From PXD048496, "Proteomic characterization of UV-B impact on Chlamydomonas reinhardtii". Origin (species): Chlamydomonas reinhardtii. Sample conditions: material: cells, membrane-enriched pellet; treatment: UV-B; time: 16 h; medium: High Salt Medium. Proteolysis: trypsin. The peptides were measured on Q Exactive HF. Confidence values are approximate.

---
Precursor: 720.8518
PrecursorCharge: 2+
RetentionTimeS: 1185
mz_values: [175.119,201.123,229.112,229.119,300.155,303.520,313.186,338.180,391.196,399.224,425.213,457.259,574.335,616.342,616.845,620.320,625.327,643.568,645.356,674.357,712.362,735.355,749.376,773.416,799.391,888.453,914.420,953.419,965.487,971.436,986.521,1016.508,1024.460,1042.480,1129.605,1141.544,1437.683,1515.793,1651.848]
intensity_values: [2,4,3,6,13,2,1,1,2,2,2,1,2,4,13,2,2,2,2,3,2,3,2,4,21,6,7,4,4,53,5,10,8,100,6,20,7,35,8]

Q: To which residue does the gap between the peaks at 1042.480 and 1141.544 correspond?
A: Difference 99.064, in line with valine (V) (residue mass 99.068).

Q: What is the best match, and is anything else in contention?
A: DLAVAGDSSTVSYR, confident

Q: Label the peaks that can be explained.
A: {"y1": 175.119, "a2": 201.123, "b2": 229.119, "b3": 300.155, "y2": 338.180, "y7-H2O^2": 391.196, "b4": 399.224, "y3": 425.213, "y5": 625.327, "y6": 712.362, "y7": 799.391, "y8": 914.420, "y9-H2O": 953.419, "y9": 971.436, "y10-H2O": 1024.460, "y10": 1042.480, "y11": 1141.544}
Likely co-fragmented peptide: LAQLQDQAAAAVSR, charge 2, m/z 721.39; its peaks: b3 313.186, y6 574.335, y9 888.453, y10 1016.508